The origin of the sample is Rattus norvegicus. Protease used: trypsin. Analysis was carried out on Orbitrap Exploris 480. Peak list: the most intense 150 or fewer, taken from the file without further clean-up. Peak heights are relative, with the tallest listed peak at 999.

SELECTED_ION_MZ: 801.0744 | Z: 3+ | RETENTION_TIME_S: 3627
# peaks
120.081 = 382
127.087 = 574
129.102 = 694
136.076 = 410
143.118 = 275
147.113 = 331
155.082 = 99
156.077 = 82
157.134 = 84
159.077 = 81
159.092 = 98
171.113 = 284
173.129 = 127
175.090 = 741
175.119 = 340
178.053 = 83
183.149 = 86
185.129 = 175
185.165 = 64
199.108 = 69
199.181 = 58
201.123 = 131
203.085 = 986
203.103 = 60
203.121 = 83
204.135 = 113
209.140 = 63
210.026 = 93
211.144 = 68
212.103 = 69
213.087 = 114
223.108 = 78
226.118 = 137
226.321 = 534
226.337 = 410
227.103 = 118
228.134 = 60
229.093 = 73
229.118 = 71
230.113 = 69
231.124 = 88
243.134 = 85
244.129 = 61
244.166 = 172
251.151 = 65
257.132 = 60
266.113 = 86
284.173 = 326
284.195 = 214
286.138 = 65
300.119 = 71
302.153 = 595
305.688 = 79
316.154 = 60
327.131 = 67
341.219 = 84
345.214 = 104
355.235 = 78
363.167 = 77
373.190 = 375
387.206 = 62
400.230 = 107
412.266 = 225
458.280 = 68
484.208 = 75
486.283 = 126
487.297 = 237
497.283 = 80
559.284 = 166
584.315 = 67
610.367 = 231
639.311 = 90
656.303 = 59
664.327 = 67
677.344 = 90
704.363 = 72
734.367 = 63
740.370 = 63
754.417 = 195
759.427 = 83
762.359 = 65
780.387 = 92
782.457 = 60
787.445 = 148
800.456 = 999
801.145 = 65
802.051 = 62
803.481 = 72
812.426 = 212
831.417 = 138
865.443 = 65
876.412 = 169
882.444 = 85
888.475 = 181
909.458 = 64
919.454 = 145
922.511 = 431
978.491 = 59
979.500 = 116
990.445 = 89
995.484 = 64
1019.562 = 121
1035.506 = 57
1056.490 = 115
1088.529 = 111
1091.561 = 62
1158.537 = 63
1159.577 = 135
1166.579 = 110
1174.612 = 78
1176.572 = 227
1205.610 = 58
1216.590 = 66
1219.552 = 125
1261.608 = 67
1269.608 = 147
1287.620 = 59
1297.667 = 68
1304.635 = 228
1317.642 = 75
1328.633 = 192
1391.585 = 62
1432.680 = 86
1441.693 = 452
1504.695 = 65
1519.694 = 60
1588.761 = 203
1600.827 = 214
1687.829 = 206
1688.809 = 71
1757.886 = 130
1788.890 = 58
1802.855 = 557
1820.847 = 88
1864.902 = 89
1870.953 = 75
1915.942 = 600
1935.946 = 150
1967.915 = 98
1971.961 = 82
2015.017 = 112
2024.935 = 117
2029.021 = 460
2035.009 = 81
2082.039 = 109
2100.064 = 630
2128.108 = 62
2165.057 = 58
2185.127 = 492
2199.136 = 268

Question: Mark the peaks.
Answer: 147.11 is y1 | 284.17 is y2 | 412.27 is y3 | 584.32 is y5 | 1176.57 is y10 | 1304.64 is y11 | 1441.69 is y12 | 1588.76 is y13 | 1687.83 is y14 | 1802.86 is y15 | 1915.94 is y16 | 2029.02 is y17 | 2100.06 is y18 | 2199.14 is y19 | 203.09 is b2 | 302.15 is b3 | 373.19 is b4 | 909.46 is b16²⁺ | 995.48 is b18²⁺ | 129.10 is y1-H2O | 2082.04 is y18-H2O | 1091.56 is y19-NH3²⁺ | 175.09 is a2 | 143.12 is int VA-CO | 157.13 is int AL-CO | 171.11 is int VA | 185.13 is int AL | 201.12 is int ID-CO | 229.12 is int ID | 244.13 is int DK | 284.20 is int VAL | 120.08 is imm F | 136.08 is imm Y

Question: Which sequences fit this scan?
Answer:
1. AMVALIDVFHQYSGREGDKHK [99%]